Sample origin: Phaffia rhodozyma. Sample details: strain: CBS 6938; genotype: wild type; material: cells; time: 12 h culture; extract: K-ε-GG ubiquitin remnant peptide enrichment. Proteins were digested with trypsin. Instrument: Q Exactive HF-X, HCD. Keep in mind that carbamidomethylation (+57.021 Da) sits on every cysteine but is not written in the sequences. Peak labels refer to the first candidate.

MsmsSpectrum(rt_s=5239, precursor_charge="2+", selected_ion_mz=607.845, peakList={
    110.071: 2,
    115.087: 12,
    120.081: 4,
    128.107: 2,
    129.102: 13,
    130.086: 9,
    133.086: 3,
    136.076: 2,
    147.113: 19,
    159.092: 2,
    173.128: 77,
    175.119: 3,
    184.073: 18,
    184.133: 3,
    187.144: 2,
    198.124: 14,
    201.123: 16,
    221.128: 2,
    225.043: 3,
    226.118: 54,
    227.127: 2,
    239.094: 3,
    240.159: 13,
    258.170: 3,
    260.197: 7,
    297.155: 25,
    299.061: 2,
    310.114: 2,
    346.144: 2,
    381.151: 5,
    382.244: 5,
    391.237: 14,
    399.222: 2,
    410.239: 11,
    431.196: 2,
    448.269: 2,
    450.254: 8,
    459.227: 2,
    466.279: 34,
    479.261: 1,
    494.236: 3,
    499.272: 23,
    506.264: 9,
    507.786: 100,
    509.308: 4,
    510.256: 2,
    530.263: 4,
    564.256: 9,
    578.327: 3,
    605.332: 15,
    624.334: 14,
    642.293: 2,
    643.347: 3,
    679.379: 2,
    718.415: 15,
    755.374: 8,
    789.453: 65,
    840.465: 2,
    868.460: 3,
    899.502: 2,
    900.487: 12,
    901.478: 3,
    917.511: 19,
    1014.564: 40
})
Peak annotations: 147.11 -> y1 | 260.20 -> y2 | 391.24 -> y3 | 506.26 -> y4 | 605.33 -> y5 | 718.42 -> y6 | 789.45 -> y7 | 917.51 -> y8 | 1014.56 -> y9 | 507.79 -> y9^2 | 201.12 -> b2 | 129.10 -> y1-H2O | 130.09 -> y1-NH3 | 899.50 -> y8-H2O | 900.49 -> y8-NH3 | 450.25 -> y8-H2O^2 | 499.27 -> y9-NH3^2 | 479.26 -> b5-H2O | 173.13 -> a2 | 198.12 -> internal PQ-CO | 226.12 -> internal PQ | 297.16 -> internal PQA | 346.14 -> internal VDM | 399.22 -> internal AIVD | 410.24 -> internal PQAI | 459.23 -> internal IVDM | 509.31 -> internal PQAIV | 624.33 -> internal PQAIVD
Putative peptide: TVPQAIVDMLK
Match probability: 99%
PTMs: none; Formula: C54H95N13O16S; Monoisotopic mass: 1213.6740 Da; Share of listed intensity explained: 77%; Bonds covered: 9 of 10; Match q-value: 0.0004; Residues whose order the peaks leave open: T1-V2